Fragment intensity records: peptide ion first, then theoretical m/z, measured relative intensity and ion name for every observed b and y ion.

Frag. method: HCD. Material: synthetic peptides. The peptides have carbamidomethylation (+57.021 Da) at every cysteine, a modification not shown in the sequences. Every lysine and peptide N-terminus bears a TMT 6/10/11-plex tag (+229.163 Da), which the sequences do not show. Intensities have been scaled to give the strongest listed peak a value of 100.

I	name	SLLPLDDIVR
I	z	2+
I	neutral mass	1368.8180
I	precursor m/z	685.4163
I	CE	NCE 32
175.119 49 y1 | 274.187 4 y2 | 317.202 27 b1
387.271 83 y3 | 430.286 46 b2 | 502.298 74 y4
543.370 100 b3 | 617.325 4 y5 | 730.409 2 y6
753.507 6 b5 | 827.462 63 y7 | 868.534 41 b6
940.546 17 y8 | 983.561 55 b7 | 1053.630 15 y9
1096.645 14 b8 | 1195.714 12 b9

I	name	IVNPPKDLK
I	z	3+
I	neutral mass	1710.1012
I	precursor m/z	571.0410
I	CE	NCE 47
343.254 100 b1 | 376.276 36 y1 | 442.323 48 b2
481.326 3 y4++ | 489.360 58 y2 | 529.852 22 y5++
554.368 1 b6++ | 556.366 50 b3 | 578.379 43 y6++
604.387 18 y3 | 611.882 7 b7++ | 635.400 5 y7++
653.418 3 b4 | 684.934 2 y8++ | 1058.697 8 y5
1155.750 7 y6

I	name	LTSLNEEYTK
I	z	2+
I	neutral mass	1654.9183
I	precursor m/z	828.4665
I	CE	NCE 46
343.254 100 b1 | 376.276 44 y1 | 444.302 64 b2
477.323 33 y2 | 531.334 70 b3 | 640.387 19 y3
644.418 24 b4 | 758.461 30 b5 | 769.429 7 y4
887.504 16 b6 | 898.472 2 y5 | 1012.515 2 y6
1016.546 8 b7

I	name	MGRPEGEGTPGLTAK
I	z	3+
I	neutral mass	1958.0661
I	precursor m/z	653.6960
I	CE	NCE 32
287.670 18 b3++ | 376.276 45 y1 | 400.718 45 b5++
408.263 73 y6++ | 447.313 73 y2 | 493.750 45 b7++
522.261 18 b8++ | 548.361 100 y3 | 572.785 73 b9++
574.333 9 b3 | 649.822 55 b11++ | 661.445 18 y4
706.364 55 b12++ | 718.466 45 y5 | 756.888 36 b13++
792.406 18 b14++ | 799.939 18 y14++ | 800.429 18 b5
815.519 100 y6 | 973.588 18 y8 | 1144.562 36 b9
1159.652 18 y10

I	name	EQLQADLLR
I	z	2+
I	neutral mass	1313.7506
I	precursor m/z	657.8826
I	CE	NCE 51
175.119 97 y1 | 288.203 10 y2 | 359.213 67 b1
401.287 36 y3 | 487.271 100 b2 | 516.314 3 y4
587.351 3 y5 | 600.355 29 b3 | 715.410 1 y6
728.414 16 b4 | 799.451 3 b5 | 828.494 1 y7
914.478 11 b6

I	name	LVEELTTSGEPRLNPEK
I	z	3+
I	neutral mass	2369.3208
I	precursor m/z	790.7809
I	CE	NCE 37
301.689 3 y3++ | 343.254 32 b1 | 376.276 18 y1
442.323 18 b2 | 505.318 3 y2 | 541.830 100 y7++
571.365 13 b3 | 602.371 24 y3 | 634.862 3 y9++
678.378 3 y10++ | 700.408 19 b4 | 716.414 9 y4
728.901 4 y11++ | 771.422 4 b12++ | 779.425 6 y12++
813.492 10 b5 | 829.498 6 y5 | 835.967 9 y13++
884.986 1 b14++ | 900.489 6 y14++ | 914.540 6 b6
965.010 7 y15++ | 998.033 3 b16++ | 1014.544 9 y16++
1082.652 3 y7 | 1159.641 1 b9 | 1288.683 7 b10

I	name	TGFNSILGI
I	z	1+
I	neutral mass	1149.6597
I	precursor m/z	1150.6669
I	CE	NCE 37
331.218 28 b1 | 388.239 34 b2 | 535.308 31 b3
649.351 70 b4 | 736.383 100 b5 | 849.467 30 b6
962.551 10 b7 | 1019.572 5 b8

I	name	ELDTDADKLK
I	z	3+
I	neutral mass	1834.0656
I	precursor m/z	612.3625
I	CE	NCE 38
359.213 38 b1 | 376.276 34 y1 | 423.812 100 y3++
472.297 11 b2 | 481.326 6 y4++ | 489.360 14 y2
516.845 75 y5++ | 574.358 4 y6++ | 587.324 42 b3
624.882 35 y7++ | 673.864 12 b8++ | 682.395 9 y8++
730.406 6 b9++ | 738.937 14 y9++ | 803.398 33 b5
846.618 2 y3 | 874.436 2 b6 | 961.645 1 y4
989.462 21 b7

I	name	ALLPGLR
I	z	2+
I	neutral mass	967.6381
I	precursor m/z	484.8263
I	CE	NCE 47
175.119 96 y1 | 288.203 4 y2 | 301.207 85 b1
345.224 3 y3 | 414.291 100 b2 | 442.277 34 y4
527.375 53 b3 | 555.361 5 y5 | 624.428 2 b4
668.445 4 y6 | 681.450 11 b5

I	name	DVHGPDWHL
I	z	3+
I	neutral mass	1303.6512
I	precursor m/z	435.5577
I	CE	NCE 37
132.102 4 y1 | 269.161 31 y2 | 291.166 27 b3++
319.677 14 b4++ | 334.164 3 y5++ | 345.197 100 b1
368.203 2 b5++ | 425.716 32 b6++ | 431.204 1 y7++
444.266 88 b2 | 455.240 6 y3 | 570.267 4 y4
581.324 14 b3 | 638.346 8 b4 | 667.320 2 y5
724.341 3 y6 | 850.426 4 b6

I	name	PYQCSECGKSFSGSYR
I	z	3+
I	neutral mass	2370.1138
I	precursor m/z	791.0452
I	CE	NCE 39
175.119 100 y1 | 338.182 17 y2 | 425.214 6 y3
482.236 22 y4 | 490.286 42 b2 | 569.268 23 y5
609.327 13 y9++ | 618.345 42 b3 | 689.343 42 y10++
716.336 19 y6 | 753.864 8 y11++ | 778.376 23 b4
784.884 20 b9++ | 797.380 15 y12++ | 803.368 35 y7
828.400 17 b10++ | 865.408 12 b5 | 877.395 23 y13++
901.934 11 b11++ | 941.425 25 y14++ | 945.450 14 b12++
973.961 12 b13++ | 994.450 24 b6 | 1017.477 13 b14++
1022.956 15 y15++ | 1099.008 33 b15++ | 1154.481 7 b7
1217.648 6 y9

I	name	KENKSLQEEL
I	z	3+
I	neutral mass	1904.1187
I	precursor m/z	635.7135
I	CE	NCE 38
132.102 50 y1 | 261.145 10 y2 | 294.218 35 b1++
358.739 65 b2++ | 415.760 30 b3++ | 518.246 10 y4
587.428 15 b1 | 594.389 45 b4++ | 637.905 75 b5++
694.447 80 b6++ | 716.471 10 b2 | 758.477 100 b7++
822.998 75 b8++ | 830.514 10 b3 | 887.519 35 b9++
1075.620 10 y7 | 1189.663 10 y8 | 1318.705 5 y9

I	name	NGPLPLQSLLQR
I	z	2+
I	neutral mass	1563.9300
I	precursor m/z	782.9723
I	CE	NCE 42
175.119 32 y1 | 303.178 7 y2 | 416.262 6 y3
477.790 2 y8++ | 529.346 6 y4 | 616.378 8 y5
744.436 5 y6 | 857.520 3 y7 | 954.573 21 y8
1067.657 2 y9 | 1164.710 7 y10 | 1221.731 100 y11

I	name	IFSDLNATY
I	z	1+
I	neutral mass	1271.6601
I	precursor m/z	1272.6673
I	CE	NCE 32
343.254 28 b1 | 490.323 20 b2 | 577.355 11 b3
692.382 100 b4 | 805.466 27 b5 | 919.509 50 b6
990.546 28 b7 | 1091.593 13 b8